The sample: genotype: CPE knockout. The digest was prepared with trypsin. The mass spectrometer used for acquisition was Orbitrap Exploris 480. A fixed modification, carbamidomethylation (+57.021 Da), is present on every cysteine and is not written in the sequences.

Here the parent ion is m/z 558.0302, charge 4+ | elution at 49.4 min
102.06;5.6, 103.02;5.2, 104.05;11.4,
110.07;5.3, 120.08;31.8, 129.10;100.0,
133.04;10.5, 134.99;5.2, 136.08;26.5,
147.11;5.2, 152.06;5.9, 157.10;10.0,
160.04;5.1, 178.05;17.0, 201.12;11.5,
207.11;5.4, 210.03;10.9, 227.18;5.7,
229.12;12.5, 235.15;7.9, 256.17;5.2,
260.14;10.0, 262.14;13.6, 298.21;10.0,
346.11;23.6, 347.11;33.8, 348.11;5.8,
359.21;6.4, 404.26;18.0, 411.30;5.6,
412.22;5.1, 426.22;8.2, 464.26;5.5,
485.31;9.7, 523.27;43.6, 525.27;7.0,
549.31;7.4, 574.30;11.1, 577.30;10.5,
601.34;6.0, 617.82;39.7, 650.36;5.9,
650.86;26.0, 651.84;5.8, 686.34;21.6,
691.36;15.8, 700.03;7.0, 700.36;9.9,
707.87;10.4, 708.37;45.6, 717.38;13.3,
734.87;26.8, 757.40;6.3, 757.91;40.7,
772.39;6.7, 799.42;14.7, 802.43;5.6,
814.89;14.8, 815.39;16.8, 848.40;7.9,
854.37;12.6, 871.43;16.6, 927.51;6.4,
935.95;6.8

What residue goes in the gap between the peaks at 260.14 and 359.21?
The distance between the peaks is 99.07, which fits the residue mass of valine (V), 99.07.

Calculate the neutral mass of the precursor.
That works out to 2228.092 Da: (m/z − 1.00728) × 4.

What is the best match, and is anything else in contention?
MKVELCSFSGYKIYPGHGR [near certain]

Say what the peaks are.
102.06 -> imm(E), 104.05 -> imm(M), 110.07 -> imm(H), 120.08 -> imm(F), 133.04 -> imm(C(cam)), 136.08 -> imm(Y), 260.14 -> b2+, 262.14 -> y5++, 359.21 -> b3+, 412.22 -> y11+++, 426.22 -> y4+, 464.26 -> y8++, 523.27 -> y5+, 525.27 -> y18++++, 574.30 -> y10++, 601.34 -> b5+, 617.82 -> y11++, 686.34 -> y6+, 691.36 -> y12++, 734.87 -> y13++, 772.39 -> b13++, 799.42 -> y7+, 814.89 -> y14++, 815.39 -> y14++ iso1, 848.40 -> b7+, 871.43 -> y15++, 927.51 -> y8+, 935.95 -> y16++